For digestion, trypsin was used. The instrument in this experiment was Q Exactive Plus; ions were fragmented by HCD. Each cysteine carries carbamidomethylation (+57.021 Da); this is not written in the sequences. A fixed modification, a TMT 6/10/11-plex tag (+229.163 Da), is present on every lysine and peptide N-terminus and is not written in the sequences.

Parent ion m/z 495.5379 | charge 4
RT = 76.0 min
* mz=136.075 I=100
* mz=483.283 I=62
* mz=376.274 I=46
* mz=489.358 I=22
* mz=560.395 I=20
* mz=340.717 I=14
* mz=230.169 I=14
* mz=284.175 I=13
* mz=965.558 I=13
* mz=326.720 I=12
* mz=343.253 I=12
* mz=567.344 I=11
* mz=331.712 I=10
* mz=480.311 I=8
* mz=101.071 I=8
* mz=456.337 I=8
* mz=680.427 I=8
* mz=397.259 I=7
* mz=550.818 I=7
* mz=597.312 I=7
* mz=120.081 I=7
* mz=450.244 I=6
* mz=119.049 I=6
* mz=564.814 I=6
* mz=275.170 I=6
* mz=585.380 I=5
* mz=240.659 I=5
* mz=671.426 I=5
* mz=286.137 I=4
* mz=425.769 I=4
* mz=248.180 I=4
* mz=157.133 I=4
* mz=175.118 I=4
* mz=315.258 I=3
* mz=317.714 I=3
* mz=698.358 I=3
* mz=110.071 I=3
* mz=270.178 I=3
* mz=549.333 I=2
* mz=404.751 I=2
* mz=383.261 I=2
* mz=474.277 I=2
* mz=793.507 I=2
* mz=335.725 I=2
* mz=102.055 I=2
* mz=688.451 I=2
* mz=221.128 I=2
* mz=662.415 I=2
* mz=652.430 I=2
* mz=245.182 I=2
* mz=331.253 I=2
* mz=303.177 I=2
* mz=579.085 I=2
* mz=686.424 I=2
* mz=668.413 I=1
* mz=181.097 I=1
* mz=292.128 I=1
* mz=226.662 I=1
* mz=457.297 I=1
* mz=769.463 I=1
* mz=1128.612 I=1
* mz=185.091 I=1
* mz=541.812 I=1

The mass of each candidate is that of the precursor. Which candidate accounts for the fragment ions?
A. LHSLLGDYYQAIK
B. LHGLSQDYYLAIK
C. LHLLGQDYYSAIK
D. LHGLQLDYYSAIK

Final answer: A, LHSLLGDYYQAIK. The b and y ions that match come to 19 for A, 7 for B, 7 for C and 7 for D.

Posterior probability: 99%
Explained peaks: {"Q immonium": 101.07, "H immonium": 110.07, "Y immonium": 136.08, "tag ion": 230.17, "b2²⁺": 240.66, "y2²⁺": 245.18, "b3-H2O²⁺": 275.17, "b3²⁺": 284.18, "int(LGD)": 286.14, "int(YQ)": 292.13, "a1": 315.26, "b4-H2O²⁺": 331.71, "b4²⁺": 340.72, "b1": 343.25, "y1": 376.27, "b5²⁺": 397.26, "b6²⁺": 425.77, "b7-H2O²⁺": 474.28, "b2": 480.31, "b7²⁺": 483.28, "y2": 489.36, "b3-H2O": 549.33, "y3": 560.40, "b8²⁺": 564.81, "b3": 567.34, "a4": 652.43, "b4-H2O": 662.42, "y4-NH3": 671.43, "b4": 680.43, "y4": 688.45, "b5": 793.51, "b7": 965.56, "b8": 1128.61}